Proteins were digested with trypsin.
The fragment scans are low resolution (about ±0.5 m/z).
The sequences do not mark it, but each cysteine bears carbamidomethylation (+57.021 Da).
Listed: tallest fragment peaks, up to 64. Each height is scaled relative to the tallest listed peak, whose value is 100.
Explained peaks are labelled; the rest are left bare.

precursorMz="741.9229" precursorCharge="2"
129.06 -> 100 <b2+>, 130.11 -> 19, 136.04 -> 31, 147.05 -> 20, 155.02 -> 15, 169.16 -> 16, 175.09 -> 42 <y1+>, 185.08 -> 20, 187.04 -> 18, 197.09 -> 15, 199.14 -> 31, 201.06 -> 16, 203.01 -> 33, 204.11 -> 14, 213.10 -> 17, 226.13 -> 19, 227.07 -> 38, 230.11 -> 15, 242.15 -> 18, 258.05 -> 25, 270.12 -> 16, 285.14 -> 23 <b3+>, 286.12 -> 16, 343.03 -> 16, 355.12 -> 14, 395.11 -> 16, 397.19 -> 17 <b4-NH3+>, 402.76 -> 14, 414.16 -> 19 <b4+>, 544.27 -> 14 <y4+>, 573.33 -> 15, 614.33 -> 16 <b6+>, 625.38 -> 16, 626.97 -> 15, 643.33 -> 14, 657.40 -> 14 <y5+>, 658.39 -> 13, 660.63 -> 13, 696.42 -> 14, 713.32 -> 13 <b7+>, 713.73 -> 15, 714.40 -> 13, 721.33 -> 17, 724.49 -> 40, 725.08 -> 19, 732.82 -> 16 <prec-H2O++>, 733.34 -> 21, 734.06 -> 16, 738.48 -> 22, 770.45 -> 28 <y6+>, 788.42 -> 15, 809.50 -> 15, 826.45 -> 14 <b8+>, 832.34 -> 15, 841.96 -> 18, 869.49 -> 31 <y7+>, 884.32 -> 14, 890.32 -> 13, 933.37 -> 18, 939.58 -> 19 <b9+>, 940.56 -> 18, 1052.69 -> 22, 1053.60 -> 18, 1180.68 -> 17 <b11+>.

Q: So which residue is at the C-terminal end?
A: That is arginine (R).

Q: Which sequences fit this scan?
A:
1. GAREAEVLLLQQR (99%)

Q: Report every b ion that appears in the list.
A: b2, b3, b4, b6, b7, b8, b9 and b11.

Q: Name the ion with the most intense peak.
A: Ion b2+ is the peak at m/z 129.06: the first 2 residues (GA), charge 1+.

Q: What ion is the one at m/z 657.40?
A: The m/z 657.40 peak is y5+, meaning the last 5 residues (LLQQR), charge 1+.

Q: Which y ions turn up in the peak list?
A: y1, y4, y5, y6 and y7.